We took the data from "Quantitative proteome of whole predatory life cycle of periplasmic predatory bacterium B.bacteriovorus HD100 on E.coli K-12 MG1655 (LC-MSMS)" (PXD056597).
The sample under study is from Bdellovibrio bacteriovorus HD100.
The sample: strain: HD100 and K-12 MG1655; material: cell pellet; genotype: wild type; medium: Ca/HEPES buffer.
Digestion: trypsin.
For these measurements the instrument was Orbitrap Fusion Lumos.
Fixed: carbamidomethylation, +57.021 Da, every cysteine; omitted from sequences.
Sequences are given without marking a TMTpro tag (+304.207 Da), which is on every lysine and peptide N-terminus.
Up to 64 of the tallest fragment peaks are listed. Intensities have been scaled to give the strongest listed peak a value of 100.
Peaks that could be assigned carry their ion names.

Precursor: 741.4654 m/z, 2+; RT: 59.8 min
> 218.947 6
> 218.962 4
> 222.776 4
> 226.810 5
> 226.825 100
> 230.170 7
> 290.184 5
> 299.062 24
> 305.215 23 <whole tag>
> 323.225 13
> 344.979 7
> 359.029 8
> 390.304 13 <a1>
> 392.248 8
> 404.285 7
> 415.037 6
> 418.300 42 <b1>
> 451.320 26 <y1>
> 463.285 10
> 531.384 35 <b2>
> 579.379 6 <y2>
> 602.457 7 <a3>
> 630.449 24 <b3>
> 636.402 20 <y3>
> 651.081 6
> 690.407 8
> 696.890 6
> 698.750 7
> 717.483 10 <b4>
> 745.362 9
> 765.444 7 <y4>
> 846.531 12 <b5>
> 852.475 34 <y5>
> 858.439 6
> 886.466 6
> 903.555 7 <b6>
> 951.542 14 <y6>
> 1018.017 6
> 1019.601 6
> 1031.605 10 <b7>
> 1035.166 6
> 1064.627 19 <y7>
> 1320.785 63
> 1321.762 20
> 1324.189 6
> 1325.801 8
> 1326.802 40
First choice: ILVSEGQK (0.99)
PTMs: only the fixed ones | Precursor mass error: +3.5 ppm | Cleavages seen: 7 of 7 | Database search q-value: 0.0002 | Taxon: Bdellovibrio bacteriovorus | Neutral mass: 1480.916 Da | Order not fixed by the main ion series: none